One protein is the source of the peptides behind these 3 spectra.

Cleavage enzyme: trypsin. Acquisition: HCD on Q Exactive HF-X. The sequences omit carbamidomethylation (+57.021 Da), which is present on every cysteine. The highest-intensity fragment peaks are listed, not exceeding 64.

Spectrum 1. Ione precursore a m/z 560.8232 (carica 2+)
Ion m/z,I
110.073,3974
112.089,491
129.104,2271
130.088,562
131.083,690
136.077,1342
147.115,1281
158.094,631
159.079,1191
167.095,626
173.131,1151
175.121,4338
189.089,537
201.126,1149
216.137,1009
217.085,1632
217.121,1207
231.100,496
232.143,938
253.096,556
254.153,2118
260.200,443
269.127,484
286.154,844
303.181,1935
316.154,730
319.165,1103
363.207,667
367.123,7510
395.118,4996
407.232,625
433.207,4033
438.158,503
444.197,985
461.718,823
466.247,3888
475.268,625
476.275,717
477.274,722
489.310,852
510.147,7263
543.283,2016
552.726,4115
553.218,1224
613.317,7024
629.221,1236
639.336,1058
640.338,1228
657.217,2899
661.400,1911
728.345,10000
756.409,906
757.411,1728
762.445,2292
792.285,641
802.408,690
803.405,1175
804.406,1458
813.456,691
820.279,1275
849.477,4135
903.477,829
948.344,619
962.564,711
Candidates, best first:
- ASLSTTATQIK (confidence 99%)
Explained peaks: 147.115 -> y1, 260.200 -> y2, 489.310 -> y4, 661.400 -> y6, 762.445 -> y7, 849.477 -> y8, 962.564 -> y9, 159.079 -> b2, 129.104 -> y1-H2O, 130.088 -> y1-NH3, 254.153 -> b3-H2O, 543.283 -> b6-H2O, 131.083 -> a2

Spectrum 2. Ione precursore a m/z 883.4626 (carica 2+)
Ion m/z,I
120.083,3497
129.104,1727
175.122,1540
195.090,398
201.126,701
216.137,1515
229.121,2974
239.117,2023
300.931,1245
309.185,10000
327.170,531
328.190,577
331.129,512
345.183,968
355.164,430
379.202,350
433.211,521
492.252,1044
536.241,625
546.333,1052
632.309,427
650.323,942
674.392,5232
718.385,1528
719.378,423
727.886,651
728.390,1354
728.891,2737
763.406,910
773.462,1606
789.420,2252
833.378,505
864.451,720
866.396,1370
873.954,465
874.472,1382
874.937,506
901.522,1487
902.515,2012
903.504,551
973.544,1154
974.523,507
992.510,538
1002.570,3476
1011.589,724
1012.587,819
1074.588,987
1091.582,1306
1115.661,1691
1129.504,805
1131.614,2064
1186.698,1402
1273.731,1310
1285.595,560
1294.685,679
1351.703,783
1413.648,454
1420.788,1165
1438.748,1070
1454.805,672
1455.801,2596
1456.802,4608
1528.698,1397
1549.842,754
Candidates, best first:
- VEVSGYGTAIAGDTGGAIK (confidence 99%)
Explained peaks: 546.333 -> y6, 718.385 -> y8, 789.420 -> y9, 973.544 -> y11, 1074.588 -> y12, 1131.614 -> y13, 1294.685 -> y14, 1351.703 -> y15, 1438.748 -> y16, 229.121 -> b2, 328.190 -> b3, 129.104 -> y1-H2O, 201.126 -> a2

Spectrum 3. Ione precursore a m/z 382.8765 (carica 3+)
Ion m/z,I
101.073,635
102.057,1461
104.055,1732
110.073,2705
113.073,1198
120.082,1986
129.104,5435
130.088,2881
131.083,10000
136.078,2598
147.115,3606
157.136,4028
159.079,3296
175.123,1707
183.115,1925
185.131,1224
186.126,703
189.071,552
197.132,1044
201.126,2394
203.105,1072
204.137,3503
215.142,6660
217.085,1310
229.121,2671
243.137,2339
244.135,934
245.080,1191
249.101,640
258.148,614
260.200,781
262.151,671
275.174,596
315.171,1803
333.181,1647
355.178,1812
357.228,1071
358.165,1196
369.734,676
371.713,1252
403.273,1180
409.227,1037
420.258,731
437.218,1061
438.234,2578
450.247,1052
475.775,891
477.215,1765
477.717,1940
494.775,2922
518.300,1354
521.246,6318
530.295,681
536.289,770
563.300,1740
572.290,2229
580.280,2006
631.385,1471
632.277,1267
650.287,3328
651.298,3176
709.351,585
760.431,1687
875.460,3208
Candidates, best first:
- SALDELDKQK (confidence 99%)
Explained peaks: 147.115 -> y1, 275.174 -> y2, 403.273 -> y3, 518.300 -> y4, 631.385 -> y5, 760.431 -> y6, 875.460 -> y7, 438.234 -> y7++, 494.775 -> y8++, 530.295 -> y9++, 159.079 -> b2, 129.104 -> y1-H2O, 130.088 -> y1-NH3, 258.148 -> y2-NH3, 371.713 -> y6-H2O++, 131.083 -> a2, 358.165 -> internal LDE, 101.073 -> Imm-Q, 102.057 -> Imm-E

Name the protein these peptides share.
Murein transglycosylase (CKN69_07065, A0A7Z8CYL9, Carnobacterium divergens).

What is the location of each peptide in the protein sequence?
ASLSTTATQIK (67-77), SALDELDKQK (191-200), VEVSGYGTAIAGDTGGAIK (307-325).

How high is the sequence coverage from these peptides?
Coverage 11% (40/353 residues).